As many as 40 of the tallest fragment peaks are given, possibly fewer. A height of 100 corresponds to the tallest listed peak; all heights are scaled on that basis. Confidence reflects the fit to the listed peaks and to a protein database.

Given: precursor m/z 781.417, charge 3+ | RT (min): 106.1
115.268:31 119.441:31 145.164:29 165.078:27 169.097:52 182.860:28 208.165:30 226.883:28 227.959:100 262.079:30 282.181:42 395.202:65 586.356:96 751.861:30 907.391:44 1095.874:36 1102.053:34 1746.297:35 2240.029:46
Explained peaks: y3 395.20 | y7 907.39 | b3 586.36 | internal-PAL 282.18
Ranked matches:
1. [+229.1629]-WGIPVPALSTALSFYDGYR | 0.60
Precursor neutral mass: 2341.229 Da

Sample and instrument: organism=Drosophila melanogaster. Conditions of this sample: material: embryos; time: 18-24 h after egg laying; extract: anti-HA immunoprecipitation; mixed conditions: BRWD3-HA IP and Oregon-R control IP, 3 replicates each. Proteins were digested with trypsin. Measured on Orbitrap Fusion (HCD).